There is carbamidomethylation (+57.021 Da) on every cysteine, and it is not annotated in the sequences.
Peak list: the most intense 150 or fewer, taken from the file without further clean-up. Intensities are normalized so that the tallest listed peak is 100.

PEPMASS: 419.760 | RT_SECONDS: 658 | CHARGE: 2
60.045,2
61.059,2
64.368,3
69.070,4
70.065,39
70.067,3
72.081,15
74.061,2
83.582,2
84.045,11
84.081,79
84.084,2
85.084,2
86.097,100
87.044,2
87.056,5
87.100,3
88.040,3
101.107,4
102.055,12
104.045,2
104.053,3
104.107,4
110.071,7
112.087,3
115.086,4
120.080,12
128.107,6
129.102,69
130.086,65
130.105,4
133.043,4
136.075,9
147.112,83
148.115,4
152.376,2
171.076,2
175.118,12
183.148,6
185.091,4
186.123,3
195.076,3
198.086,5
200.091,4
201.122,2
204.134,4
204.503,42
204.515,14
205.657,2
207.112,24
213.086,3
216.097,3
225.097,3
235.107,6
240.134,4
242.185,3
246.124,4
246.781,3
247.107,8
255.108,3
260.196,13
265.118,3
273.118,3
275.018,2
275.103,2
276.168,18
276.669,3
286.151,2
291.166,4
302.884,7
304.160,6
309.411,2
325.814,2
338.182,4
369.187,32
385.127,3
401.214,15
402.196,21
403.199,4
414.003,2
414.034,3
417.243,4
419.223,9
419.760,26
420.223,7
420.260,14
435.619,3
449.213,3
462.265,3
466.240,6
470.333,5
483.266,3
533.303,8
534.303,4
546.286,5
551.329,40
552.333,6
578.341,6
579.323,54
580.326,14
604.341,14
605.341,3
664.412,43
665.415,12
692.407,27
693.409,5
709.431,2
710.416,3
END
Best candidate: (+26.02)-DARPLLK
Confidence: low, 50%
Neutral mass: 837.505 Da
Assigned peaks: 70.065 = Imm-P | 84.081 = Imm-K-NH3 | 85.084 = Imm-K-NH3 iso1 | 86.097 = Imm-L/I | 87.100 = Imm-L/I iso1 | 88.040 = Imm-D | 101.107 = Imm-K | 112.087 = Imm-R-NH3 | 129.102 = y1-H2O | 130.086 = y1-NH3 | 130.105 = y1-H2O iso1 | 147.112 = y1 | 148.115 = y1 iso1 | 185.091 = a2 | 195.076 = b2-H2O | 213.086 = b2 | 242.185 = y2-H2O | 260.196 = y2 | 369.187 = b3 | 419.760 = parent^2 | 420.260 = parent^2 iso1 | 449.213 = b4-NH3 | 466.240 = b4 | 470.333 = y4 | 551.329 = a5 | 552.333 = a5 iso1 | 579.323 = b5 | 580.326 = b5 iso1 | 664.412 = a6 | 665.415 = a6 iso1 | 692.407 = b6 | 693.409 = b6 iso1

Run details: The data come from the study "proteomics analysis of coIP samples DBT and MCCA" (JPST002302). Sample organism: Mus musculus. Experimental condition: genotype: wild type; treatment: IgG control pull-down. Proteins were proteolysed with trypsin. The peptide ions were fragmented by HCD; the mass spectrometer was Q Exactive.